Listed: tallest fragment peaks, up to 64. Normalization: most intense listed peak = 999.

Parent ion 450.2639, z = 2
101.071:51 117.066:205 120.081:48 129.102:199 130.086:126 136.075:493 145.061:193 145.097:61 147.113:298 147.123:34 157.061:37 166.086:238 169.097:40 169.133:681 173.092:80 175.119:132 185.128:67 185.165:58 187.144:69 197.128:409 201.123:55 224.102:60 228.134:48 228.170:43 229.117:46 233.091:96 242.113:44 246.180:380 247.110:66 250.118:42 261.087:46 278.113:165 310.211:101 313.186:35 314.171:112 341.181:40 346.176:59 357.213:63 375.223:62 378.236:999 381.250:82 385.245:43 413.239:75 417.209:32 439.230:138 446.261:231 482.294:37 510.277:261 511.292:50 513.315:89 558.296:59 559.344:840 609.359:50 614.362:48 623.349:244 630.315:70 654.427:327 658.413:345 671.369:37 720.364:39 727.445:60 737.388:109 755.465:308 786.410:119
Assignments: {"y1 +K": 147.11, "y2 +V": 246.18, "y3 +E": 375.22, "y4 +A": 446.26, "y5 +L": 559.34, "y6 +V": 658.41, "y7 +P": 755.47, "y7++": 378.24, "b2 +GS": 145.06, "b3 +P": 242.11, "b4 +V": 341.18, "y1-H2O": 129.10, "y1-NH3": 130.09, "y2-H2O": 228.17, "y3-H2O": 357.21, "y8-NH3++": 413.24, "b3-H2O": 224.10, "a2": 117.07, "a4": 313.19, "int(PV-CO)": 169.13, "int(LA)": 185.13, "int(PV)": 197.13, "int(EV-CO)": 201.12, "int(EV)": 229.12, "int(PVL)": 310.21, "int(LAE)": 314.17, "int(PVLA)": 381.25, "int(PVLAEV)": 609.36}
Peptide: GSPVLAEVK
Match confidence: firm
Other candidates: none
Mods: none | Molecular formula: C40H70N10O13 | Matched intensity: 63% | Bond coverage: 7 of 8 | Stretches of unproven order: G1-S2

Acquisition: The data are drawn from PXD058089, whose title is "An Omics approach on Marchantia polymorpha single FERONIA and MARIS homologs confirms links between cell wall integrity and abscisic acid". In terms of species, the sample is from Marchantia polymorpha. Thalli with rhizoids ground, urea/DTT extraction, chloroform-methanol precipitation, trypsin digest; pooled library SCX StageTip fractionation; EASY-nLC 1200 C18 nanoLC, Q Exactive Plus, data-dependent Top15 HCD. The proteins had been digested by trypsin. The mass spectrometer used was Q Exactive Plus, with HCD as the fragmentation method.